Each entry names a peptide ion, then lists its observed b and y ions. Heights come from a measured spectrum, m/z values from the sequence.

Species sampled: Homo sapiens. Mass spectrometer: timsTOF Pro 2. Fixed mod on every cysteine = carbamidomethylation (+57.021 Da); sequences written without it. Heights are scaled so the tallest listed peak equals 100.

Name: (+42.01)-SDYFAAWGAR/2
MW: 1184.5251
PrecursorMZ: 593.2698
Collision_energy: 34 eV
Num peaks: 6
245.08 53 b2
489.26 29 y4
555.21 57 b4
560.29 68 y5
626.25 100 b5
697.28 53 b6

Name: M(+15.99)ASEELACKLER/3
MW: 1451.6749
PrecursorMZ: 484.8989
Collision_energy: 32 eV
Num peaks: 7
219.08 6 b2
306.11 18 b3
445.25 100 y7++
705.37 10 y5
776.41 8 y6
889.49 69 y7
1018.53 16 y8

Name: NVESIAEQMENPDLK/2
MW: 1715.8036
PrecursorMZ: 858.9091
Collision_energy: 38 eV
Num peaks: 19
343.16 48 b3
375.22 68 y3
430.19 56 b4
472.28 100 y4
543.28 32 b5
586.32 40 y5
614.31 51 b6
715.36 78 y6
743.36 26 b7
846.40 50 y7
871.42 39 b8
974.46 56 y8
1002.46 47 b9
1103.50 25 y9
1131.50 38 b10
1174.54 50 y10
1245.54 36 b11
1287.62 80 y11
1374.66 44 y12

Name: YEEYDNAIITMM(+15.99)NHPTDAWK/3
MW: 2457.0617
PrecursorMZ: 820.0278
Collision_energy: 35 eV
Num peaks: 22
293.11 50 b2
333.19 83 y2
404.23 95 y3
422.16 52 b3
585.22 55 b4
700.25 55 b5
717.36 44 y6
730.84 26 y12++
787.38 54 y13++
822.90 82 y14++
854.42 25 y7
879.92 51 y15++
885.33 45 b7
937.43 100 y16++
970.41 59 b16++
1018.96 41 y17++
1063.45 66 b18++
1083.49 87 y18++
1115.49 26 y9
1148.01 56 y19++
1246.53 40 y10
1347.58 20 y11

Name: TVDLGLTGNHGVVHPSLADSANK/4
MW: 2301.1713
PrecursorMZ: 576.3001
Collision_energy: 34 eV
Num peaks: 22
201.12 54 b2
261.16 77 y2
419.22 74 y4
451.73 68 y9++
534.25 89 y5
569.80 9 y11++
605.29 48 y6
647.84 8 y13++
700.39 51 b7
716.37 22 y14++
718.37 38 y7
749.39 83 b15++
805.41 100 y8
852.43 55 y17++
902.46 76 y9
908.97 62 y18++
937.48 58 y19++
1039.52 40 y10
1051.53 9 y21++
1138.59 55 y11
1237.65 54 y12
1294.68 16 y13

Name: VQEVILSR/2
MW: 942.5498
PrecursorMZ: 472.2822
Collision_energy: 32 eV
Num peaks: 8
357.18 81 b3
375.24 56 y3
456.25 100 b4
488.32 92 y4
587.39 91 y5
682.41 75 b6
716.43 71 y6
844.49 60 y7

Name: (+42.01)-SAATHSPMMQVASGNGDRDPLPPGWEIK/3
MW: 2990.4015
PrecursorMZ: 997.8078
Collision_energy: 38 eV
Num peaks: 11
510.23 19 b5
592.27 100 b11++
597.26 58 b6
826.45 55 y7
939.53 75 y8
1036.58 61 y9
1083.49 55 b21++
1084.03 94 y20++
1084.46 80 b10
1241.60 48 y23++
1254.56 16 b12

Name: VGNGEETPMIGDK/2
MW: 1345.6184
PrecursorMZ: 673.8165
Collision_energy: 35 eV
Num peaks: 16
262.14 10 y2
319.16 100 y3
328.16 18 b4
432.25 36 y4
457.20 23 b5
563.29 26 y5
660.34 3 y6
687.29 17 b7
761.39 39 y7
890.43 43 y8
915.39 12 b9
1019.47 17 y9
1076.49 23 y10
1190.54 3 y11
1200.52 16 b12
1247.56 23 y12

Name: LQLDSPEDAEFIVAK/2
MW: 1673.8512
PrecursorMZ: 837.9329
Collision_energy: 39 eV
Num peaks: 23
218.15 60 y2
242.15 55 b2
317.22 100 y3
355.23 53 b3
430.30 36 y4
470.26 55 b4
557.29 67 b5
577.37 36 y5
706.41 27 y6
777.45 33 y7
783.39 33 b7
892.48 41 y8
898.42 15 b8
969.45 30 b9
1021.52 10 y9
1098.49 35 b10
1118.57 91 y10
1205.60 50 y11
1245.56 43 b11
1320.63 39 y12
1358.65 25 b12
1433.72 24 y13
1457.72 29 b13

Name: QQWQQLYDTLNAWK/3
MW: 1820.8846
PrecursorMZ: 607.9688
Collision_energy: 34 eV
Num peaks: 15
257.12 89 b2
333.19 54 y2
404.23 69 y3
424.22 28 y7++
443.20 61 b3
518.27 43 y4
571.26 39 b4
631.36 45 y5
699.32 100 b5
732.40 25 y6
812.40 72 b6
847.42 87 y13++
847.43 61 y7
1010.49 36 y8
1123.58 20 y9

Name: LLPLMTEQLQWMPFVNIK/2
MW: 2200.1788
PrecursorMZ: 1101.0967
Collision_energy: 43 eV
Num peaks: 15
374.24 11 y3
437.31 53 b4
620.38 24 y5
669.40 44 b6
717.43 100 y6
798.44 58 b7
848.47 28 y7
926.50 37 b8
1034.55 76 y8
1039.59 9 b9
1162.61 46 y9
1167.64 63 b10
1275.69 27 y10
1403.75 49 y11
1484.76 52 b12

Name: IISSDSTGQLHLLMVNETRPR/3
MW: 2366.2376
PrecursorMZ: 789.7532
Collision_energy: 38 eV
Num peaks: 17
227.18 80 b2
516.27 66 b5
529.32 39 y4
558.30 61 y9++
603.30 42 b6
683.37 41 b13++
683.37 72 y11++
739.92 100 y12++
832.46 84 y14++
882.98 43 y15++
926.50 52 y16++
984.01 34 y17++
1002.51 31 y8
1027.53 53 y18++
1071.04 67 y19++
1127.58 42 y20++
1139.57 25 b11